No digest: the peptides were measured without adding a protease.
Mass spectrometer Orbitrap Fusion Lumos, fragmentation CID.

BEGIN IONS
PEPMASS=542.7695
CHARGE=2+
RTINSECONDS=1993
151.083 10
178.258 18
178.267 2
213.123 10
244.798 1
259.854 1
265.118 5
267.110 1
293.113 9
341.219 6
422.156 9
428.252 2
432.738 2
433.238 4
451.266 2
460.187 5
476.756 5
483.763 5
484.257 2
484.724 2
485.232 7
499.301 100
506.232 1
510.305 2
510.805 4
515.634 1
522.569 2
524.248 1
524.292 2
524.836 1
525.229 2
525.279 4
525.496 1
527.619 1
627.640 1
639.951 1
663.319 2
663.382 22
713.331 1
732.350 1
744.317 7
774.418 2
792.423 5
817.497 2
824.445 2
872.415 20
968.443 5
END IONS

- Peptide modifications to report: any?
  No, none to report.

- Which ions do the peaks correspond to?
  213.123: y2 +PP
341.219: y3 +K
663.382: y6 +PPQ
792.423: y7 +E
293.113: b2 +YE
422.156: b3 +E
744.317: b6 +PPQ
872.415: b7 +K
485.232: b8 2+ +P
451.266: y4-H2O
774.418: y7-H2O
265.118: a2

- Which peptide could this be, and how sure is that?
  1) YEEPPQKPP 99%

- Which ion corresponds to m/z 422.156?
  At m/z 422.156 the ion is b3, which denotes the first 3 residues (YEE), charge 1+.

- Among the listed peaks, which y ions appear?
  y2, y3, y6 and y7.